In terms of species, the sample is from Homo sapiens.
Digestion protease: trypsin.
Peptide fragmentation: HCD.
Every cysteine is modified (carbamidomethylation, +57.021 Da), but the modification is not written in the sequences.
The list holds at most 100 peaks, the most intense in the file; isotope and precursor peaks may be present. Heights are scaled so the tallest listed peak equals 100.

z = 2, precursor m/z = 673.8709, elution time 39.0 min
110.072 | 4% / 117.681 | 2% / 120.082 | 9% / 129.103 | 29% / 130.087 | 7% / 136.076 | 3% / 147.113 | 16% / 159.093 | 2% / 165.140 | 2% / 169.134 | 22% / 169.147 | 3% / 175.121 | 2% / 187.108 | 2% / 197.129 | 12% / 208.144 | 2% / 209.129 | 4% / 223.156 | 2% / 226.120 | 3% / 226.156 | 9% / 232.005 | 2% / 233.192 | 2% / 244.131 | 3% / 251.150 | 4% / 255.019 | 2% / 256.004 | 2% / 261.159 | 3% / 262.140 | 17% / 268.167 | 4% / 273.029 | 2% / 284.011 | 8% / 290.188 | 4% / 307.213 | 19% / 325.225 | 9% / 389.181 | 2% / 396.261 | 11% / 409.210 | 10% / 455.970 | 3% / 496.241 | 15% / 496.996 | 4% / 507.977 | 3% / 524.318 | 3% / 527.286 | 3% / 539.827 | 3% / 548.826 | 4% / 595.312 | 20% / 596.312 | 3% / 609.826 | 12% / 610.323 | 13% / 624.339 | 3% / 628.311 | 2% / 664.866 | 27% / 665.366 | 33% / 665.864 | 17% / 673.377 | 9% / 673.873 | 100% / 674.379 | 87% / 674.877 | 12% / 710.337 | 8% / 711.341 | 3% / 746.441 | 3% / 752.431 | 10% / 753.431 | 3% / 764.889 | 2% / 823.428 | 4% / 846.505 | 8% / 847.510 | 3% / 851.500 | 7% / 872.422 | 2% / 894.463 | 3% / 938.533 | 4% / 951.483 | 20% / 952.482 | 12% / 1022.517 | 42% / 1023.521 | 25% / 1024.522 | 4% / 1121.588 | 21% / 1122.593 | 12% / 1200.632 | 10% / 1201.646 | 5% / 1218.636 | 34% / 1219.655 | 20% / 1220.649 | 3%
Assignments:
- 147.113: y1 +K
- 262.140: y2 +N(deam)
- 409.210: y3 +F
- 496.241: y4 +S
- 595.312: y5 +V
- 710.337: y6 +D
- 823.428: y7 +L
- 894.463: y8 +A
- 951.483: y9 +G
- 1022.517: y10 +A
- 1121.588: y11 +V
- 1218.636: y12 +P
- 609.826: y12++
- 226.156: b2 +KP
- 325.225: b3 +V
- 396.261: b4 +A
- 524.318: b6 +GA
- 752.431: b8 +LD
- 851.500: b9 +V
- 938.533: b10 +S
- 1200.632: b12 +FN(deam)
- 129.103: y1-H2O
- 130.087: y1-NH3
- 244.131: y2-H2O
- 208.144: b2-H2O
- 209.129: b2-NH3
- 307.213: b3-H2O
- 664.866: precursor-H2O++
- 673.873: precursor++
- 169.134: PV-CO internal
- 187.108: VS internal
- 197.129: PV internal
- 268.167: PVA internal
- 120.082: immonium F
- 596.312: y5 isotope
- 610.323: y12++ isotope
- 665.366: precursor-H2O++ isotope
- 665.864: precursor-H2O++ 2nd isotope
- 674.379: precursor++ isotope
- 674.877: precursor++ 2nd isotope
- 711.341: y6 isotope
- 753.431: b8 isotope
- 952.482: y9 isotope
- 1023.521: y10 isotope
- 1024.522: y10 2nd isotope
- 1122.593: y11 isotope
Top candidate: KPVAGALDVSFN(deam)K
Confidence: confident, 99%
Matched intensity: 85% | Source protein: COP9 signalosome complex subunit 8 (COPS8, Q99627) | Location: 166-178 | Organism: Homo sapiens | Precursor neutral mass: 1345.727 Da